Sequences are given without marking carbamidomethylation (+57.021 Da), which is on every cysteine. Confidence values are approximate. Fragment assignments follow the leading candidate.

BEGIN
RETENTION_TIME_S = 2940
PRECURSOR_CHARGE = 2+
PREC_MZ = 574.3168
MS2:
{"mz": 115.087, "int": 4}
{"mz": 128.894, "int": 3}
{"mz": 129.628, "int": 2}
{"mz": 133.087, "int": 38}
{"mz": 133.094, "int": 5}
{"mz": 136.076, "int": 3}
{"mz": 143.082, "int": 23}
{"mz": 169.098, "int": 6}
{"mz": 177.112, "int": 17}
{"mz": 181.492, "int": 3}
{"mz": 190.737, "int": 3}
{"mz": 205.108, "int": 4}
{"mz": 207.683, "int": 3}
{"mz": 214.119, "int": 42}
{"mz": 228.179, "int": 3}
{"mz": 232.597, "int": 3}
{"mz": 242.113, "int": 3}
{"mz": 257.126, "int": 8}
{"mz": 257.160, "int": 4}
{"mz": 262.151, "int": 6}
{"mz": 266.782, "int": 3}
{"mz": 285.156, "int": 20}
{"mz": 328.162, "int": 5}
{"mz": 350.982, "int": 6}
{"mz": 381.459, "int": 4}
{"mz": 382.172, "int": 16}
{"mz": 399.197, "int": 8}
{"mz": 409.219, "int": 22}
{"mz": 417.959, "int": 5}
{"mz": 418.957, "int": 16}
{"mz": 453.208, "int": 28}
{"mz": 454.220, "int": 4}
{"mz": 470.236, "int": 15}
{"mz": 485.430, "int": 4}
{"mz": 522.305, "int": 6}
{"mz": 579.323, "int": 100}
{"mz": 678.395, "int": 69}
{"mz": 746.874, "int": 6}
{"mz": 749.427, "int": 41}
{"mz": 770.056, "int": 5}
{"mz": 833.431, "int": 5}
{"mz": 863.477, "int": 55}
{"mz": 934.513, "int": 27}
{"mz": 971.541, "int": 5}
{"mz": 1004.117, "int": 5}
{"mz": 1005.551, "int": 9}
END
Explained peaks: 262.15 y2 +SR, 409.22 y3 +F, 522.31 y4 +L, 579.32 y5 +G, 678.40 y6 +V, 749.43 y7 +A, 863.48 y8 +N, 934.51 y9 +A, 1005.55 y10 +A, 143.08 b2 +AA, 214.12 b3 +A, 285.16 b4 +A, 399.20 b5 +N, 470.24 b6 +A, 382.17 b5-17, 453.21 b6-17, 115.09 a2, 257.16 a4, 257.13 int(AAN), 328.16 int(AAAN)
Proposed peptides:
1. AAAANAVGLFSR [0.99]
Mods: none | Calculated monoisotopic mass: 1146.6146 Da | Precursor error: +3.9 ppm | Explained intensity: 76% | Cleavages seen: 9 of 11 | From protein: Methylmalonyl-CoA epimerase, mitochondrial (MCEE, Q96PE7) | Protein's organism: Homo sapiens | Measured neutral mass: 1146.619 Da

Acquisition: Sample species: Homo sapiens. The peptides result from digestion with trypsin. Fragmentation used: HCD.